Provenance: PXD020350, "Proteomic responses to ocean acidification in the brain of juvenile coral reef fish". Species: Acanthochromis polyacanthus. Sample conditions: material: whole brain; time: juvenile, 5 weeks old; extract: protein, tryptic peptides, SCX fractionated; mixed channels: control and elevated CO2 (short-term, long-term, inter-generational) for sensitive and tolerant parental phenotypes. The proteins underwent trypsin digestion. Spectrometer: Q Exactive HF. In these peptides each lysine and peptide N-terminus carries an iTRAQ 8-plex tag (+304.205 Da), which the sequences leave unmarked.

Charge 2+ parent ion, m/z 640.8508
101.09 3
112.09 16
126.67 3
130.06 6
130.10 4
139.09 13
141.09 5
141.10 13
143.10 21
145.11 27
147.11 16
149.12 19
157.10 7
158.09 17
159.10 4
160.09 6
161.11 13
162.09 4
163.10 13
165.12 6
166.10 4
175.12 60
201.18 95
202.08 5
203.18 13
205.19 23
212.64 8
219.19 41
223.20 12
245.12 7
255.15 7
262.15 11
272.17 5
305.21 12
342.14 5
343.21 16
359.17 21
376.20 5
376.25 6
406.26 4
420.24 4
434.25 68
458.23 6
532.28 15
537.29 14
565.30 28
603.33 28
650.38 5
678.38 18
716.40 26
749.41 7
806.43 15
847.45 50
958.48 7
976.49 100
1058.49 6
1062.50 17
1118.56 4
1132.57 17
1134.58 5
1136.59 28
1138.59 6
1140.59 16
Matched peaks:
175.12 → y1 +R
262.15 → y2 +S
376.20 → y3 +N
532.28 → y5 +GV
603.33 → y6 +A
716.40 → y7 +L
847.45 → y8 +M
434.25 → b1 +E
565.30 → b2 +M
678.38 → b3 +L
749.41 → b4 +A
806.43 → b5 +G
158.09 → y1-NH3
245.12 → y2-NH3
359.17 → y3-NH3
458.23 → y4-NH3
406.26 → a1
537.29 → a2
650.38 → a3
112.09 → imm(R-NH3)
305.21 → tag ion
Top candidate: EMLAGVNSR (confidence 99%)
Elemental formula: C46[13C]7H93N16[15N]O17S
Precursor mass error: +0.7 ppm
Explained intensity: 41%
Backbone bonds with an ion: 8 of 8
Protein match: V-type proton ATPase subunit a (A0A3Q1FTF3)
Protein positions: 246-254
Organism: Acanthochromis polyacanthus
Neutral mass: 1279.687 Da
Order not shown by the fragments: none